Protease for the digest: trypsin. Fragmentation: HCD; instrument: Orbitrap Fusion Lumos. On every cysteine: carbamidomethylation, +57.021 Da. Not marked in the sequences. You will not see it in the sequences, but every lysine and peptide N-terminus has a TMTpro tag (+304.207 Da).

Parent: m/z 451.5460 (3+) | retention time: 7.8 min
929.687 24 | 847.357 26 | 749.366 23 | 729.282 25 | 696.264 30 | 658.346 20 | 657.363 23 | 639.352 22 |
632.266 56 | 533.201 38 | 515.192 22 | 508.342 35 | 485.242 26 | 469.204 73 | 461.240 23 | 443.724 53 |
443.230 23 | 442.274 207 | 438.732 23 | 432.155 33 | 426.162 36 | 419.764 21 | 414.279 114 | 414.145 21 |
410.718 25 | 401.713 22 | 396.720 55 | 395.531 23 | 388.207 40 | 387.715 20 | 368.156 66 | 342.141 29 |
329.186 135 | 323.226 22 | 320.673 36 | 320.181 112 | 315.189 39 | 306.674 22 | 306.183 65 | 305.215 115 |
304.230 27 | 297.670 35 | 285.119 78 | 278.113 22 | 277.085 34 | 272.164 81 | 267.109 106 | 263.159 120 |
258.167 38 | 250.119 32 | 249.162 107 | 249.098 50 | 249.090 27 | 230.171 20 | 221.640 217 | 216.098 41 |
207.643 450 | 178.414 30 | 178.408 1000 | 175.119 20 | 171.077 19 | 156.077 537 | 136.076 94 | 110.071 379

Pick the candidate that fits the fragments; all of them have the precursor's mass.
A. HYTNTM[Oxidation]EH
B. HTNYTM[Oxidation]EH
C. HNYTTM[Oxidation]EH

The peptide is HTNYTM[Oxidation]EH (B). Matches (b and y ions) = 9 for A, 12 for B and 9 for C.

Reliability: 99%
Peak labels:
| m/z | ion |
|---|---|
| 110.07 | H immonium |
| 136.08 | Y immonium |
| 156.08 | y1 |
| 216.10 | int(TN) |
| 221.64 | b1++ |
| 249.09 | int(TM[Oxidation]) |
| 250.12 | int(NY-CO) |
| 263.16 | b2-H2O++ |
| 267.11 | y2-H2O |
| 272.16 | b2++ |
| 277.09 | int(M[Oxidation]E) |
| 278.11 | int(NY) |
| 285.12 | y2 |
| 305.22 | intact tag |
| 320.18 | b3-H2O++ |
| 320.67 | b3-NH3++ |
| 329.19 | b3++ |
| 368.16 | y3-CH4SO |
| 401.71 | b4-H2O++ |
| 410.72 | b4++ |
| 414.15 | y3-H2O |
| 414.28 | a1 |
| 432.16 | y3 |
| 442.27 | b1 |
| 461.24 | b5++ |
| 469.20 | y4-CH4SO |
| 515.19 | y4-H2O |
| 533.20 | y4 |
| 632.27 | y5-CH4SO |
| 639.35 | b3-H2O |
| 657.36 | b3 |
| 696.26 | y5 |
| 847.36 | y7-CH4SO |